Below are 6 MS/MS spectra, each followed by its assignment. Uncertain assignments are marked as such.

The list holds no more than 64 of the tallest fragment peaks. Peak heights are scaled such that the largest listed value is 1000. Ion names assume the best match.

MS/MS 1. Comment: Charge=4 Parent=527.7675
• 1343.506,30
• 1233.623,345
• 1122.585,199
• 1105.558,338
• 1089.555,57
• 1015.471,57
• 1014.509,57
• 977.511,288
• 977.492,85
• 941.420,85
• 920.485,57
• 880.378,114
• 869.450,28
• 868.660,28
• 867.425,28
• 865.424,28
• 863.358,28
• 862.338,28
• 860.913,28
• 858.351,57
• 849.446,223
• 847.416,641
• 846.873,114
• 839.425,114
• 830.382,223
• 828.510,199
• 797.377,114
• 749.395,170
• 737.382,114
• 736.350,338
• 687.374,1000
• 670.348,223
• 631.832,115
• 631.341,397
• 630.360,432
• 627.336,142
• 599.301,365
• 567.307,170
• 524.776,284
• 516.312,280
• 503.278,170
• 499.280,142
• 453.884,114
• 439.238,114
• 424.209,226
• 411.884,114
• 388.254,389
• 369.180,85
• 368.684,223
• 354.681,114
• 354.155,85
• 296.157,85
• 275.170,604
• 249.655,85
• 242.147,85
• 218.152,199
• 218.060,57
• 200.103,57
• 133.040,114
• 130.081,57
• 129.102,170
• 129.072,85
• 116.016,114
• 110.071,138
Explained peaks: nothing assigned
Interpretation: unassigned

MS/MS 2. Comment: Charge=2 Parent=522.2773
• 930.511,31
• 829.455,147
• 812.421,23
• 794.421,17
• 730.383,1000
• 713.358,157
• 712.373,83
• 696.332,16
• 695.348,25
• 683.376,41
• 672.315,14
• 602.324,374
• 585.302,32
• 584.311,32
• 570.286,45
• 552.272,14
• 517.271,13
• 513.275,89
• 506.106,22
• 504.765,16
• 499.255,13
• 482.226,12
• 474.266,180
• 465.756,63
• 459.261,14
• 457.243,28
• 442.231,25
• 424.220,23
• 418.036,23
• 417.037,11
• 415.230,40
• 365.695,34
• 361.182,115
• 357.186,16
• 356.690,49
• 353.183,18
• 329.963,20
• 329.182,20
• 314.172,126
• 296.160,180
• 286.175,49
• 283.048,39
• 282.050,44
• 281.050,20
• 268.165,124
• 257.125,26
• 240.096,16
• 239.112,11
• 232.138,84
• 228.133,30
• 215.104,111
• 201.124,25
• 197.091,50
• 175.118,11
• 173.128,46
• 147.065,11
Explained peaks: 173.128 a2 | 175.118 y1 | 201.124 b2 | 232.138 y2 | 361.182 y3 | 457.243 y4-NH3 | 474.266 y4 | 482.226 b5-NH3 | 499.255 b5 | 513.275 precursor-H2O^2+ | 552.272 b6-H2O | 570.286 b6 | 683.376 b7 | 812.421 b8
Interpretation: SLPNSALEGR, doubtful; alternatively TKDPAVAEGR, doubtful

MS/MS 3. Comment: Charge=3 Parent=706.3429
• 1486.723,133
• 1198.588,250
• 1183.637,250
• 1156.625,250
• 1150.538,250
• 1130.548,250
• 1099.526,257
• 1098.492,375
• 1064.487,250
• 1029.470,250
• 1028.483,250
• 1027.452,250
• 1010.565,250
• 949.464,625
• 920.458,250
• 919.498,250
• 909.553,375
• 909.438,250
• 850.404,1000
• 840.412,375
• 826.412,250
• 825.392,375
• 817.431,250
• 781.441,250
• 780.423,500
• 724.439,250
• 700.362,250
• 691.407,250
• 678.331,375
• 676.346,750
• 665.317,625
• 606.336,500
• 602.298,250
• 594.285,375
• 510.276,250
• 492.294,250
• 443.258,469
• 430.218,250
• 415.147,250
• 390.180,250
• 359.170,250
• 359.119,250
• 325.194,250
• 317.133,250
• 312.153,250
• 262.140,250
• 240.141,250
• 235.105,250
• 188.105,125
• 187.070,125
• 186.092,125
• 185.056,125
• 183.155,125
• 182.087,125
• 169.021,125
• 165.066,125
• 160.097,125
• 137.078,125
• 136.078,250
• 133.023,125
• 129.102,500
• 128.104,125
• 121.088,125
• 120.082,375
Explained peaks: 120.082 imm. F | 129.102 y1-H2O | 262.140 y2 | 359.170 b3 | 430.218 b4 | 594.285 y5 | 665.317 y6 | 850.404 b8 | 949.464 y9 | 1150.538 b11-H2O
Interpretation: MNLASSFVNGFVNAAFGQDK, fairly confident
Mods: none
Chemical formula: C94H141N25O29S
Monoisotopic mass: 2116.0048 Da
Precursor mass error: +1.0 ppm
Bond coverage: 7 of 19

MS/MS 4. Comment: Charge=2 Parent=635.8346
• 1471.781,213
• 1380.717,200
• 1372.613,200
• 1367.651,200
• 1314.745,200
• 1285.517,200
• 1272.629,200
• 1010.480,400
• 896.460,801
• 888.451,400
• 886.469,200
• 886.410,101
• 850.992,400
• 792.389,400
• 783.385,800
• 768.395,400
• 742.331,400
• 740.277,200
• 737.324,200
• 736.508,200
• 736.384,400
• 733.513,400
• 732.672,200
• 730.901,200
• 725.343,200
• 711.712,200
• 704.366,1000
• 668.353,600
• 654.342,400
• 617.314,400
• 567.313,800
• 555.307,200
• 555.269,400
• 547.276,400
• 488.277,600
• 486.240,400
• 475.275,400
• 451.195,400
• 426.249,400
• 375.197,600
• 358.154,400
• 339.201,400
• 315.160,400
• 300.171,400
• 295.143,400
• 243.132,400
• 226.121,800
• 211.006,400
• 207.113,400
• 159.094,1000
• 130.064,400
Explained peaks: 159.094 imm. W | 339.201 internal PQI | 375.197 y3 | 488.277 y4 | 567.313 b5 | 617.314 y5 | 654.342 b6 | 668.353 internal PQISEL | 704.366 y6 | 783.385 b7 | 896.460 b8
Interpretation: LDPQISELWGL, doubtful

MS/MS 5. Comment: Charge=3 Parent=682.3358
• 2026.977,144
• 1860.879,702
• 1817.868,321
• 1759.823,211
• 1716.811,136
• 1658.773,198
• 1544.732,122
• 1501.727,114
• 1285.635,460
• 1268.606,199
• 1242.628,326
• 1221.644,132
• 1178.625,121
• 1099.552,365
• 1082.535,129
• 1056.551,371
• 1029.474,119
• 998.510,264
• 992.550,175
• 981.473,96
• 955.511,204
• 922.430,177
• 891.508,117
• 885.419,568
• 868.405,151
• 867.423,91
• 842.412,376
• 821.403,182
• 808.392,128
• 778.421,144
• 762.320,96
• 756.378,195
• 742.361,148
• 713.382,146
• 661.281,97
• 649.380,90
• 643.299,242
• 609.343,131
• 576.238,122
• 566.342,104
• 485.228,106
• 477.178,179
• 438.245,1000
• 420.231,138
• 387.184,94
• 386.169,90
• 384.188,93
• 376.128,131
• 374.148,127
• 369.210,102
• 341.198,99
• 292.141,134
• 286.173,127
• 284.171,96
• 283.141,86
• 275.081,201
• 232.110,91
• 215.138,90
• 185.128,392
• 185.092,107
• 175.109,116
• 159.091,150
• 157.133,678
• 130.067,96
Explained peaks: nothing assigned
Interpretation: unknown

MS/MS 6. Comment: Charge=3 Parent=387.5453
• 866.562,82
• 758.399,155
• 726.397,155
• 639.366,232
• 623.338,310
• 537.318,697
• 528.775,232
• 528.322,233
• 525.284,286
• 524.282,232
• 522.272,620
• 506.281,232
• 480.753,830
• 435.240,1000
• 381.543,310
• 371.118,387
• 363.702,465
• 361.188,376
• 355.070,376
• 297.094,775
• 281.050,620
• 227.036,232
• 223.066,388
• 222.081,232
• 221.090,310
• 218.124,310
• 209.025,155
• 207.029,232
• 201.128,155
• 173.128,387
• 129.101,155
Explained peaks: 173.128 a2 | 201.128 b2 | 218.124 y3^2+ | 363.702 b7^2+ | 381.543 precursor-H2O^3+ | 435.240 y3 | 480.753 y8^2+ | 522.272 y4 | 639.366 b6 | 726.397 b7
Interpretation: SIRPGQSPYR, tentative

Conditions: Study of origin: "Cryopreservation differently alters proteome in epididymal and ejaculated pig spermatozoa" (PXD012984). Species of origin: Sus scrofa domesticus. Sample details: material: spermatozoa. Protease for the digest: trypsin. The mass spectrometer used for acquisition was TripleTOF 5600.